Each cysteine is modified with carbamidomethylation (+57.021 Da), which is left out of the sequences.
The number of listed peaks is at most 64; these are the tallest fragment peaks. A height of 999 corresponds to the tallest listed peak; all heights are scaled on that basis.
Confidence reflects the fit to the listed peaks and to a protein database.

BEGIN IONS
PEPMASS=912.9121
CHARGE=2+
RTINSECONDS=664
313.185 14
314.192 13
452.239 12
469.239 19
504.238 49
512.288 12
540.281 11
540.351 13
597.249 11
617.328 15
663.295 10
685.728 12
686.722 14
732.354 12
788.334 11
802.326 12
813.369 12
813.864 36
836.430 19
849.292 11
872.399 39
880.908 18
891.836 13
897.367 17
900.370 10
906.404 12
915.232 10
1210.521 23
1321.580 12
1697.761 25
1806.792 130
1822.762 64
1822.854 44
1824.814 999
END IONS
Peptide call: QAISSAGM[Oxidation]GCSAAIEAER
ID confidence: 90%
Elemental formula: C71H121N23O29S2; Calculated mass: 1823.8142 Da; Matched intensity: 69%; Bonds covered: 5 of 17; Protein match: Thioredoxin reductase (Amuc_1269, B2URK9); Taxon: Akkermansia muciniphila; Observed mass: 1823.810 Da
What each peak is: 313.185 b3; 469.239 b5-H2O; 504.238 y4; 540.281 b6-H2O; 597.249 y11-NH3++; 617.328 y5; 802.326 b9-NH3; 813.369 y16++; 880.908 prec-CH4SO++; 1210.521 y11; 1321.580 b14; 1824.814 prec

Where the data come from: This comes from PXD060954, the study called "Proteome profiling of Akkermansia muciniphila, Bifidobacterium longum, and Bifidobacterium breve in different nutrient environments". The biological material was derived from Akkermansia muciniphila ATCC BAA-835. Sample conditions: strain: ATCC BAA-835; treatment: monoculture; medium: BHI base medium; material: cell pellet; time: 24 h. Protease: trypsin. MS instrument: timsTOF Pro.